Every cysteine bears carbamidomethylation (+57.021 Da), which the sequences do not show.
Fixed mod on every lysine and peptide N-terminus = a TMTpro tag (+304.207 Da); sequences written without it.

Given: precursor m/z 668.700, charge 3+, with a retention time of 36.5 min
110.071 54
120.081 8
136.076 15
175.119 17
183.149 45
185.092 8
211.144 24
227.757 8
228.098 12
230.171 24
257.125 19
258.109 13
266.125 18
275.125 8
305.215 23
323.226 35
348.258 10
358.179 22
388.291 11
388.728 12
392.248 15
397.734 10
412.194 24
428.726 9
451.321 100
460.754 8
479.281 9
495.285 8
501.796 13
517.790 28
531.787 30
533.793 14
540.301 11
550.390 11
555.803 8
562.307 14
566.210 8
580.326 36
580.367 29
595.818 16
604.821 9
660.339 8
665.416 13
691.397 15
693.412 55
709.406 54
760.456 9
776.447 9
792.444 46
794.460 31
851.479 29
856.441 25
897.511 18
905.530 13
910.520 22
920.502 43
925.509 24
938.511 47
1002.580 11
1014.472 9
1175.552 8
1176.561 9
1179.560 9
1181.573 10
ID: SSTLTGSPIM[+15.9949]EEK
Conf.: confident
Mods: oxidation on M10
Molecular formula: C73[13C]14H148N16[15N]4O30S
Calculated monoisotopic mass: 2003.0742 Da
Matched intensity: 58%
Bond coverage: 11 of 12
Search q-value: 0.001
Protein: Angiomotin (AMOT, Q4VCS5)
Organism: Homo sapiens
Precursor neutral mass: 2003.078 Da
Peptide ends: one end was not made by the enzyme
Order not shown by the fragments: P8-I9
Peak labels:
110.071 54 unassigned
120.081 8 unassigned
136.076 15 unassigned
175.119 17 unassigned
183.149 45 internal-PI-CO
185.092 8 internal-SP
211.144 24 internal-PI
227.757 8 unassigned
228.098 12 unassigned
230.171 24 unassigned
257.125 19 unassigned
258.109 13 unassigned
266.125 18 unassigned
275.125 8 unassigned
305.215 23 whole tag
323.226 35 unassigned
348.258 10 unassigned
358.179 22 internal-PIM[+15.9949]
388.291 11 unassigned
388.728 12 unassigned
392.248 15 b1
397.734 10 unassigned
412.194 24 unassigned
428.726 9 y4^2+
451.321 100 y1
460.754 8 unassigned
479.281 9 b2
495.285 8 unassigned
501.796 13 y6-CH4SO^2+
517.790 28 unassigned
531.787 30 unassigned
533.793 14 y6^2+
540.301 11 unassigned
550.390 11 unassigned
555.803 8 unassigned
562.307 14 unassigned
566.210 8 unassigned
580.326 36 b3
580.367 29 y2
595.818 16 unassigned
604.821 9 unassigned
660.339 8 unassigned
665.416 13 a4
691.397 15 y3-H2O
693.412 55 b4
709.406 54 y3
760.456 9 unassigned
776.447 9 b5-H2O
792.444 46 y4-CH4SO
794.460 31 b5
851.479 29 b6
856.441 25 y4
897.511 18 unassigned
905.530 13 y5-CH4SO
910.520 22 a7
920.502 43 b7-H2O
925.509 24 unassigned
938.511 47 b7
1002.580 11 y6-CH4SO
1014.472 9 unassigned
1175.552 8 unassigned
1176.561 9 unassigned
1179.560 9 unassigned
1181.573 10 unassigned

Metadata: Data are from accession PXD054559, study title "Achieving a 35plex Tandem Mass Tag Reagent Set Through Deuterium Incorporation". Derived from Homo sapiens. Sample details: material: cells. Cleaved with trypsin. The fragmentation method was HCD.